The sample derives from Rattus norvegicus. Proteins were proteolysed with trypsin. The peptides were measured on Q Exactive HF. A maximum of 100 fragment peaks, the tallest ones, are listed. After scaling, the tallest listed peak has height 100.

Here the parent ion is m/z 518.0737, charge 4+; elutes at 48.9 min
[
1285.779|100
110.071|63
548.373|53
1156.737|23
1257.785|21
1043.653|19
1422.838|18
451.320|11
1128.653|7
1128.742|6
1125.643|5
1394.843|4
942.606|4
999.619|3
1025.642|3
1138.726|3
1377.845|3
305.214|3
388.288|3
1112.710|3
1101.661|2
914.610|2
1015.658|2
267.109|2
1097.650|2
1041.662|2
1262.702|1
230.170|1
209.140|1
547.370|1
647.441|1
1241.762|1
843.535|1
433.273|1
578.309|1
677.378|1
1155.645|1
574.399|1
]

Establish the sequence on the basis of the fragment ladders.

The precursor is at m/z 518.0737, its charge is 4+, and its neutral mass is 2068.266 Da.

y series, C-terminal end first, starting from the mass of water plus a proton (19.018):
y1 451.320: +432.302 = K(+304.21)
y2 548.373: +97.053 = P
y3 647.441: +99.068 = V
Subtract the last y ion from the whole peptide (MH+): 1421.83 = a gap that this step does not resolve

Series: b; read from: N-terminus; start: a proton (1.007):
b2 574.399: +573.392 = a gap (could be L/I + R, after taking off the terminal +304.21, in either order)
b? 843.535: +269.136 = a gap that this step does not resolve
b? 942.606: +99.071 = V
b? 1043.653: +101.047 = T
b? 1156.737: +113.084 = L/I
b? 1285.779: +129.042 = E
b? 1422.838: +137.059 = H
How far from the last b ion to MH+ minus water? 628.42 = a gap that this step does not resolve

These steps get as far as (573.392 Da)(269.136 Da)VTLEHVPK(tmtpro), leaving the gaps open. Read L as L or I.

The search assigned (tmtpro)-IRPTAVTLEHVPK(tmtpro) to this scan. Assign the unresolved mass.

573.392: (tmtpro)-IR, 573.392 by calculation
269.136: PTA, 269.138 by calculation
Calculated mass 2068.265 Da; observed 2068.266 Da.

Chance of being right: 0.99
Peak assignments: {"b9": 1285.779, "immonium H": 110.071, "y2": 548.373, "b8": 1156.737, "a9": 1257.785, "b7": 1043.653, "b10": 1422.838, "y1": 451.320, "a8": 1128.742, "a10": 1394.843, "b6": 942.606, "b7-H2O": 1025.642, "b8-H2O": 1138.726, "cleaved tag": 305.214, "a6": 914.610, "a7": 1015.658, "internal EH": 267.109, "y3": 647.441, "b5": 843.535, "b2": 574.399}